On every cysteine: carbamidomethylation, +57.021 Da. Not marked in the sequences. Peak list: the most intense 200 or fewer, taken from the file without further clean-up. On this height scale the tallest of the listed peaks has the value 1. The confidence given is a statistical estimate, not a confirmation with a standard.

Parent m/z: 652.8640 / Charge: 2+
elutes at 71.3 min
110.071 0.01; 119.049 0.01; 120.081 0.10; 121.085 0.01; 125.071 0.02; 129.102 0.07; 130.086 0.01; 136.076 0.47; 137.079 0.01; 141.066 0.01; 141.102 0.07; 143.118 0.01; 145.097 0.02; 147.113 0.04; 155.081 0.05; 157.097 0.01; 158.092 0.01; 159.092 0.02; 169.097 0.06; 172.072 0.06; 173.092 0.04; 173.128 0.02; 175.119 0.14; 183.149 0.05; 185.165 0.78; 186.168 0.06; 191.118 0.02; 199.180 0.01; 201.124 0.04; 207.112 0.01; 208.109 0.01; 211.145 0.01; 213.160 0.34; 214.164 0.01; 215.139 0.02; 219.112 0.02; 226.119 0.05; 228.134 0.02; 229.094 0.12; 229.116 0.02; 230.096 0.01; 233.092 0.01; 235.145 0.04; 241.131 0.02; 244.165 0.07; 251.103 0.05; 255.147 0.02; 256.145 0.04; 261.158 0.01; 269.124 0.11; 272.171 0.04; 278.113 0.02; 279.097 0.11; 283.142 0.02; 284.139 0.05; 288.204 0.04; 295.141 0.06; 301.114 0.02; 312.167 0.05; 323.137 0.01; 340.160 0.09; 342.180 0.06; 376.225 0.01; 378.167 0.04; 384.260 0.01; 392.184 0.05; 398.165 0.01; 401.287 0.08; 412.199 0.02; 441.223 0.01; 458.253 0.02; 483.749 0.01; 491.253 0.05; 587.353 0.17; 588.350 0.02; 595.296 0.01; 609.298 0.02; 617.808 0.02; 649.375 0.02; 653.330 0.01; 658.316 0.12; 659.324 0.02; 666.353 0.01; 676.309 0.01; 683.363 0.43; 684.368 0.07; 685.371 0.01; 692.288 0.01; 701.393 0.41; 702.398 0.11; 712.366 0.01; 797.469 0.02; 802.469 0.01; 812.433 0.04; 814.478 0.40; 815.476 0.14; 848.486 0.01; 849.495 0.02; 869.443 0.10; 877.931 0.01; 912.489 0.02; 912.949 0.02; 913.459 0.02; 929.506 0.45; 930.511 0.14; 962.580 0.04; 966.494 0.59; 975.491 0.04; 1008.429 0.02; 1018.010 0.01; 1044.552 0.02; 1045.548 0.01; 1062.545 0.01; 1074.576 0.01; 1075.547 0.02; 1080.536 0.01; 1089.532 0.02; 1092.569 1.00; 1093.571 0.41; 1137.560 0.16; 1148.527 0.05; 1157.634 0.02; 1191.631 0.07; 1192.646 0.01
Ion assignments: 136.076: imm(Y), 137.079: imm(Y) isotope, 158.092: y1-17, 172.072: NG internal, 175.119: y1, 185.165: a2, 186.168: a2 isotope, 201.124: DI-28 internal, 213.160: b2, 214.164: b2 isotope, 228.134: IN internal, 229.116: DI internal, 251.103: YD-28 internal, 279.097: YD internal, 288.204: y2, 301.114: NGE internal, 376.225: b3, 378.167: VYD internal, 384.260: y3-17, 392.184: YDI internal, 401.287: y3, 491.253: b4, 587.353: y5, 701.393: y6, 702.398: y6 isotope, 814.478: y7, 815.476: y7 isotope, 929.506: y8, 930.511: y8 isotope, 1075.547: y9-17, 1092.569: y9, 1093.571: y9 isotope, 1191.631: y10
Top candidate: LVYDINGEILR - 0.99
Chemical formula: C59H97N15O18; Calculated monoisotopic mass: 1303.7136 Da; Error: -0.1 ppm; Bond coverage: 9 of 10; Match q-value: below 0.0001; From protein: Uncharacterized protein (LOC101261997, A0A3Q7GDM0); Protein positions: 31-41; Protein's organism: Solanum lycopersicum; Observed mass: 1303.713 Da; Order taken from the database: G7-E8

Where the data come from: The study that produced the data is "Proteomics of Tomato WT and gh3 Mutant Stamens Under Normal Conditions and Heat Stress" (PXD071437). The sample under study is from Solanum lycopersicum. Recorded for this sample: strain: Micro-Tom; material: stamens from 10 mm floral buds. Proteins were digested with trypsin. Instrument = Q Exactive.